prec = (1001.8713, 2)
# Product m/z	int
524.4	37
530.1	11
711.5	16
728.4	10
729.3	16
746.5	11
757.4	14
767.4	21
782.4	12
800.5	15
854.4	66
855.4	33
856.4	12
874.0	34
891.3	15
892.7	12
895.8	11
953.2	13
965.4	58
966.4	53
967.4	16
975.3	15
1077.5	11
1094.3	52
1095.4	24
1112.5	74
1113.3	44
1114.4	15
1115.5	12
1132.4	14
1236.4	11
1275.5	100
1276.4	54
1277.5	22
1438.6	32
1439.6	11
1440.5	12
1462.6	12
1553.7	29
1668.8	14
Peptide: GYNDDYYEESY[Phospho]FTTR (98%)
Mods: phosphorylation on Y11 | Mass error: -1.3 ppm | Explained intensity: 55% | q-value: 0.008 | Protein's organism: Homo sapiens | Measured neutral mass: 2001.728 Da | Residues whose order the peaks leave open: G1-N3, F12-R15
Peaks accounted for: 524.4 (y(4)), 728.4 (b(6)), 767.4 (y(5)), 854.4 (y(6)), 855.4 (y(6) iso1), 891.3 (b(7)), 1112.5 (y(8)), 1113.3 (y(8) iso1), 1132.4 (b(9)-NH3), 1236.4 (b(10)), 1275.5 (y(9)), 1276.4 (y(9) iso1), 1438.6 (y(10)), 1439.6 (y(10) iso1), 1462.6 (b(11)-NH3), 1553.7 (y(11)), 1668.8 (y(12))

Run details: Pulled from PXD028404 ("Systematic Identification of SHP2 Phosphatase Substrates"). This sample is of Homo sapiens origin. Recorded for this sample: strain: HEK293 SHP2 knockout; material: cells; genotype: SHP2 C459S/D425A substrate-trapping mutant. The proteins were cleaved with trypsin. Instrument: LTQ Orbitrap Velos, CID. Fragments were measured at unit resolution, so match them within 0.5 m/z.